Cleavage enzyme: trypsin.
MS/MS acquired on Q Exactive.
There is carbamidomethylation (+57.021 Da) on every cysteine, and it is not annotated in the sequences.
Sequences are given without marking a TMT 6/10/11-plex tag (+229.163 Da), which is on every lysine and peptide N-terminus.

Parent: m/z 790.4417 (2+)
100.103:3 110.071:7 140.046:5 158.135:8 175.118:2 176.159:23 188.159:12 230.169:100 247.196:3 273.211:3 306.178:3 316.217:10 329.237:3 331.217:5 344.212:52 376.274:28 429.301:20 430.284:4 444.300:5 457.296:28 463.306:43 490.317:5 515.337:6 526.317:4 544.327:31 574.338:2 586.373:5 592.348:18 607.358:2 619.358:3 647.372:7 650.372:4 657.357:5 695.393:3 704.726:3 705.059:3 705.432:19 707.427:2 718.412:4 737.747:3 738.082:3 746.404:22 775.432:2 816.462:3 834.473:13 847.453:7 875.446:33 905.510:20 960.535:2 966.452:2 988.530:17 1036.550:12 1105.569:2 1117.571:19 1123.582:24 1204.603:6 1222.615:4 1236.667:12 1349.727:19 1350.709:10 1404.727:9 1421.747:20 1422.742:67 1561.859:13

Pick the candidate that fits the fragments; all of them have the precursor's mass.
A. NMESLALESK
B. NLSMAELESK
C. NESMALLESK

Answer: B (NLSMAELESK). Ion matches (b and y): 10 for A, 17 for B and 10 for C.

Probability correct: 99%
Fragment annotation:
230.17,whole tag
316.22,a(1)
344.21,b(1)
376.27,y(1)
429.30,a(2)
457.30,b(2)
463.31,y(2)
526.32,b(3)-H2O
544.33,b(3)
574.34,y(3)-H2O
592.35,y(3)
657.36,b(4)-H2O
705.43,y(4)
718.41,a(5)
746.40,b(5)
816.46,y(5)-H2O
834.47,y(5)
847.45,a(6)
875.45,b(6)
905.51,y(6)
960.54,a(7)
988.53,b(7)
1036.55,y(7)
1105.57,y(8)-H2O
1117.57,b(8)
1123.58,y(8)
1204.60,b(9)
1236.67,y(9)